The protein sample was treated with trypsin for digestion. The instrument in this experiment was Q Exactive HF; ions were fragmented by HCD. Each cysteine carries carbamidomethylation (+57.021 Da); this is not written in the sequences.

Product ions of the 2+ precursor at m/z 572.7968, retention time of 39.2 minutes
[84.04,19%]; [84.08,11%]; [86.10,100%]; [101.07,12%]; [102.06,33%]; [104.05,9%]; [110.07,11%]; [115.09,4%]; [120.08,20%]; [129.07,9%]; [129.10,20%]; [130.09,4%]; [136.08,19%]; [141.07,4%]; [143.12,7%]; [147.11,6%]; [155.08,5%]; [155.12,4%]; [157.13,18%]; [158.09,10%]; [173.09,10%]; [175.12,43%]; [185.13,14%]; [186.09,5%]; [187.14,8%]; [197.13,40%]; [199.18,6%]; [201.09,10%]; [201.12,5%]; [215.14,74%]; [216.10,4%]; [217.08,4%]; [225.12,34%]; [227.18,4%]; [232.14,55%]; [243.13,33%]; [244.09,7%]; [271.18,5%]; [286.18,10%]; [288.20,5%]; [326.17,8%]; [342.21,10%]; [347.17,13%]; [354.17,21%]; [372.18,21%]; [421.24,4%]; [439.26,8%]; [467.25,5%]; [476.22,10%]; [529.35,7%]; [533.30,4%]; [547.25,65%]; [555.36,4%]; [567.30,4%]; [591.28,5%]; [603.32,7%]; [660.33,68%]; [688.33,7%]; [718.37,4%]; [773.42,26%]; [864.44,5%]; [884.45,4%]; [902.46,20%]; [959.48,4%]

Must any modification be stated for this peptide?
No modification to report.

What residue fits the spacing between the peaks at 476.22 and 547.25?
It works out to 71.03, which fits alanine (A) (residue mass 71.04).

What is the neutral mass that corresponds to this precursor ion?
1143.579 Da [(m/z − 1.00728) × 2].

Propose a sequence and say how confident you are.
ELEIIAEDGR (very high, 99%)

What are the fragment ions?
84.04 imm. E-H2O; 86.10 imm. L/I; 102.06 a1; 157.13 internal IA-CO; 158.09 y1-NH3; 173.09 internal AE-CO; 175.12 y1; 185.13 internal IA; 199.18 internal II-CO; 201.09 internal AE; 215.14 a2; 225.12 b2-H2O; 227.18 internal II; 232.14 y2; 243.13 b2; 347.17 y3; 354.17 b3-H2O; 372.18 b3; 467.25 b4-H2O; 476.22 y4; 547.25 y5; 660.33 y6; 773.42 y7; 884.45 y8-H2O; 902.46 y8